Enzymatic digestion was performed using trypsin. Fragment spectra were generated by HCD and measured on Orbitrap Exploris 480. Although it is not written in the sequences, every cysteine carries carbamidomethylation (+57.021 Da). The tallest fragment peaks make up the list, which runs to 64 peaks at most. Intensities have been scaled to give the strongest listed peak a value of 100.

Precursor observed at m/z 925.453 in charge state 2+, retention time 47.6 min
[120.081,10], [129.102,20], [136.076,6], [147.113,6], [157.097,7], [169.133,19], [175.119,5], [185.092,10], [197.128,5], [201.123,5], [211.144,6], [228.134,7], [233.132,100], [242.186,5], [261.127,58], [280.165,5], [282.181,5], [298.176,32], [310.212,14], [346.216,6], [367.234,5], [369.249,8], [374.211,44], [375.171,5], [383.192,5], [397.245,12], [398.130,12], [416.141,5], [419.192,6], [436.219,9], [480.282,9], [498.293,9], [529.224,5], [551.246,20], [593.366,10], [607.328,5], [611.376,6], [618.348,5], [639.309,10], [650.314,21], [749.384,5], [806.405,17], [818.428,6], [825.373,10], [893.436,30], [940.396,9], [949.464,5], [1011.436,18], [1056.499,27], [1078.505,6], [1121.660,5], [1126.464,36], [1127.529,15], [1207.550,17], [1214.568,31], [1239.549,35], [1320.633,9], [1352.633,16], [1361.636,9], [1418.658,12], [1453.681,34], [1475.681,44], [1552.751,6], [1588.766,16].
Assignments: 136.08 (immonium Y), 157.10 (a2+), 175.12 (y1+), 185.09 (b2+), 280.17 (b3-H2O+), 298.18 (b3+), 310.21 (int. PLV), 369.25 (a4+), 397.25 (b4+), 480.28 (b5-H2O+), 498.29 (b5+), 551.25 (y4-NH3+), 593.37 (b6-H2O+), 611.38 (b6+), 639.31 (y5+), 825.37 (y7+), 940.40 (y8+), 1011.44 (y9+), 1126.46 (y10+), 1239.55 (y11+), 1352.63 (y12+), 1453.68 (y13+), 1552.75 (y14+)
Best hit: SPLVTLLDADADAETYR
Chance of being right: 0.90
Also possible: none
PTMs: none
Formula: C80H128N20O30
Bond coverage: 11 of 16
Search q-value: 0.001
Residues whose order the peaks leave open: S1-P2, A11-D12, A13-Y16